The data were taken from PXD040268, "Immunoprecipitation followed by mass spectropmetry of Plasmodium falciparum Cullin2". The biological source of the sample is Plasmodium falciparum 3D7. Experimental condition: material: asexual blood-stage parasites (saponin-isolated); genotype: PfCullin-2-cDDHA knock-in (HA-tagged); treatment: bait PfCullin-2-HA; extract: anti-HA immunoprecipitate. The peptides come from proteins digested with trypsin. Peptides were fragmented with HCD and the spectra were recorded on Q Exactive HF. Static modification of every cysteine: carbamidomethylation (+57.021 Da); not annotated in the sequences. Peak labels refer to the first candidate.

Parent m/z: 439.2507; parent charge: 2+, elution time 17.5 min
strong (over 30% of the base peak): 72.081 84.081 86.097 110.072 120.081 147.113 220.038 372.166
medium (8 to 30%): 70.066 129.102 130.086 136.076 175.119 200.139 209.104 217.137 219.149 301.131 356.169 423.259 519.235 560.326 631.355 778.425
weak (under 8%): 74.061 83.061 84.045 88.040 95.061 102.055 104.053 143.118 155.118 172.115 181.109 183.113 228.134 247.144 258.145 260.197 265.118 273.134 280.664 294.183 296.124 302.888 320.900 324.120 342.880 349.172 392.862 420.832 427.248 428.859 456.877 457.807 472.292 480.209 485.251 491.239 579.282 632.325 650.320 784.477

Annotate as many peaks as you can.
y1 +K at 147.113; y2 +L at 260.197; y3 +Y at 423.259; y4^2+ +H at 280.664; y5 +A at 631.355; y6 +F at 778.425; b2 +VF at 247.144; y1-18 at 129.102; y1-17 at 130.086; a2 at 219.149; internal AH-28 at 181.109; internal AH at 209.104; internal HY-28 at 273.134; internal HY at 301.131; internal FAH at 356.169; internal AHY at 372.166; internal AHYL at 485.251; internal FAHY at 519.235; V immonium at 72.081; K-17 immonium at 84.081; L/I immonium at 86.097; H immonium at 110.072; F immonium at 120.081; Y immonium at 136.076

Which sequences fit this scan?
VFAHYLK
Confidence in the match: 99%
Competing matches: none close

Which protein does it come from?
60S ribosomal protein L6, putative (PF3D7_1338200, A0A5K1K8V8), residues 199 to 205.

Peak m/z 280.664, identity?
The peak at m/z 280.664 comes from y4^2+, that is, the last 4 residues (HYLK), charge 2+.

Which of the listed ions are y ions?
y1, y2, y3, y4, y5 and y6.

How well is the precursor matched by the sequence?
Theory gives m/z 439.2502; the error is then +1.2 ppm.